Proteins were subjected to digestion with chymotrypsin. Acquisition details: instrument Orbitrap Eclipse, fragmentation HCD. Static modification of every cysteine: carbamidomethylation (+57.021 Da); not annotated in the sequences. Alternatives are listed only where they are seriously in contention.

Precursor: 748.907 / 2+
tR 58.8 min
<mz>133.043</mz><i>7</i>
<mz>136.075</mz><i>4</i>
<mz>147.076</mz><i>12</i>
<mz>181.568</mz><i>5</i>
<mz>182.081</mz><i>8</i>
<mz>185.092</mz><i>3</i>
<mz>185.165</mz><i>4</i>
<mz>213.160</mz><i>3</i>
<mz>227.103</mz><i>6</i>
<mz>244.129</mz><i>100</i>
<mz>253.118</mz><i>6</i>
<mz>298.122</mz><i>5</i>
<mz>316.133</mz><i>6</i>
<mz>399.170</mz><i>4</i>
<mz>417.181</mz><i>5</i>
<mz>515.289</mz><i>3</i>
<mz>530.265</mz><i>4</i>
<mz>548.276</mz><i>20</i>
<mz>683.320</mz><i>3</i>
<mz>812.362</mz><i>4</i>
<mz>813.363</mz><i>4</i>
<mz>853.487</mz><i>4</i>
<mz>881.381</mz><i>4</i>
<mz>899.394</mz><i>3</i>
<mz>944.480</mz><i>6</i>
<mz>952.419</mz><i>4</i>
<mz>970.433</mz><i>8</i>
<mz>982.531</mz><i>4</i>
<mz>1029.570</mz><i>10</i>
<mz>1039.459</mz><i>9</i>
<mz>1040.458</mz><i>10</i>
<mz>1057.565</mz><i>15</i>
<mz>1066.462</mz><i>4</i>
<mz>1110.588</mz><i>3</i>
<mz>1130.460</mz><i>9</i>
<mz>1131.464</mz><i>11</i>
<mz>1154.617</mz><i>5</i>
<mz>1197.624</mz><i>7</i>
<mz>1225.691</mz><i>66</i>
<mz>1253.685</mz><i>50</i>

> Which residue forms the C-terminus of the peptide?
Glutamine, symbol Q.

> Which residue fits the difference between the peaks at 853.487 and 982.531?
Observed 129.044, residue mass 129.043, matched to glutamate (E).

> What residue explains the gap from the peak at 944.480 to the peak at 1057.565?
A difference of 113.085 is observed; it matches leucine or isoleucine (L/I), residue mass 113.084.

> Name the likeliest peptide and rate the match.
VSLSQEGRSLPVPQ - very strong

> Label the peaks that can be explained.
147.08 (y1); 227.10 (y2-NH3); 244.13 (y2); 853.49 (y8); 944.48 (b9); 982.53 (y9); 1029.57 (a10); 1057.57 (b10); 1110.59 (y10); 1154.62 (b11); 1197.62 (y11); 1225.69 (a12); 1253.69 (b12)

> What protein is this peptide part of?
Cytosolic acyl coenzyme A thioester hydrolase (ACOT7, O00154), residues 333 to 346.

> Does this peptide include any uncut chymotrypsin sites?
missed=1; after L3.

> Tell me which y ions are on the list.
y1, y2, y8, y9, y10 and y11.

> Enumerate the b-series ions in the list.
b9, b10, b11 and b12.